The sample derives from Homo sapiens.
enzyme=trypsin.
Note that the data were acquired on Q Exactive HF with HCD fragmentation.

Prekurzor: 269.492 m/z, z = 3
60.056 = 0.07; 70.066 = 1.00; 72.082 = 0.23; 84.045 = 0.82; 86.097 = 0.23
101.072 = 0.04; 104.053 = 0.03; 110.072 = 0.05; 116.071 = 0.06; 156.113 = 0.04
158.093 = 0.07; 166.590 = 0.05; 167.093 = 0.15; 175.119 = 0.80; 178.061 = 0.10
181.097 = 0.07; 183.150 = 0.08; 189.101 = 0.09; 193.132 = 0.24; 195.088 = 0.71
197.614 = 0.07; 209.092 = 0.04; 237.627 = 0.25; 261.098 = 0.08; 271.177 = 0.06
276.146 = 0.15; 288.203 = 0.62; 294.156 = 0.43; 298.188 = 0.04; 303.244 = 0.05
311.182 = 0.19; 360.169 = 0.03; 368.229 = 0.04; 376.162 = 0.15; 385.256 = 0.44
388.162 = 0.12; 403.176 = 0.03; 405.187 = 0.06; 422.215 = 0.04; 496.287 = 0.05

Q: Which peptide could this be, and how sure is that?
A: {"GHVQPIR": "confident"}

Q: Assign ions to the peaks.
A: 70.066 (immonium P) | 72.082 (immonium V) | 84.045 (immonium Q-NH3) | 86.097 (immonium L/I) | 101.072 (immonium Q) | 110.072 (immonium H) | 158.093 (y1-NH3) | 167.093 (a2) | 175.119 (y1) | 193.132 (y3^2) | 195.088 (b2) | 271.177 (y2-NH3) | 276.146 (b3-H2O) | 288.203 (y2) | 294.156 (b3) | 368.229 (y3-NH3) | 385.256 (y3) | 405.187 (b4-NH3) | 422.215 (b4) | 496.287 (y4-NH3)

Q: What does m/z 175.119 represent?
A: mz=175.119; ion=y1; description=the last residue (R), charge 1+